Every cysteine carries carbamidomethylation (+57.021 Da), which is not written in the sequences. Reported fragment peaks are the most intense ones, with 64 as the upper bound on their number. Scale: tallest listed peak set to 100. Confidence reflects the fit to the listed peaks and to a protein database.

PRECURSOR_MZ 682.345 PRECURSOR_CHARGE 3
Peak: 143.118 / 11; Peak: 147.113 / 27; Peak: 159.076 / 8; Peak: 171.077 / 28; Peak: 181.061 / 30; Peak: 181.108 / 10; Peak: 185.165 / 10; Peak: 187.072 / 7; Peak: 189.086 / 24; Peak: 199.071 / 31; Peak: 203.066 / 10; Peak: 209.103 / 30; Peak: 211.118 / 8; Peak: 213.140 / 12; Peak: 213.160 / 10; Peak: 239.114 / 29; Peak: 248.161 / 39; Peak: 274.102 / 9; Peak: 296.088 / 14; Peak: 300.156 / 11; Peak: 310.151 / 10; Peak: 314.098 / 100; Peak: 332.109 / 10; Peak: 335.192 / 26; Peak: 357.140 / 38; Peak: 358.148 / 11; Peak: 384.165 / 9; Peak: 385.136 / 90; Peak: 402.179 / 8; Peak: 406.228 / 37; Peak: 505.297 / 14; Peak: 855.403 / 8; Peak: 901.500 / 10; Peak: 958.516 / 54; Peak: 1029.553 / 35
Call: ESDAIVYTHAGPEVAVASTK (0.90)
PTMs: none; Formula: C89H141N23O32; Calculated mass: 2044.0113 Da; Share of listed intensity explained: 81%; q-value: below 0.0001; Residues the ladder does not order: E1-D3, A4-H9, P12-A15
Peak annotations: {"147.113": "y1", "159.076": "int. AS", "181.108": "int. HA-CO", "185.165": "int. IV-CO", "187.072": "int. DA", "189.086": "a2", "199.071": "b2-H2O", "203.066": "int. SD", "209.103": "int. HA", "211.118": "int. TH-CO", "213.160": "int. IV", "239.114": "int. TH", "248.161": "y2", "274.102": "int. SDA", "300.156": "int. DAI", "310.151": "int. THA", "314.098": "b3-H2O", "332.109": "b3", "335.192": "y3", "384.165": "int. YTH-H2O", "385.136": "b4-H2O", "402.179": "int. YTH", "406.228": "y4", "505.297": "y5", "901.500": "y9", "958.516": "y10", "1029.553": "y11"}

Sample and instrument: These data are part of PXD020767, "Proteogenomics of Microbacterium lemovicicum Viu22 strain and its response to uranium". The analysed material came from Microbacterium sp. LEw-1055. Conditions of this sample: strain: Viu22. The proteins had been digested by trypsin. Instrument | Q Exactive HF.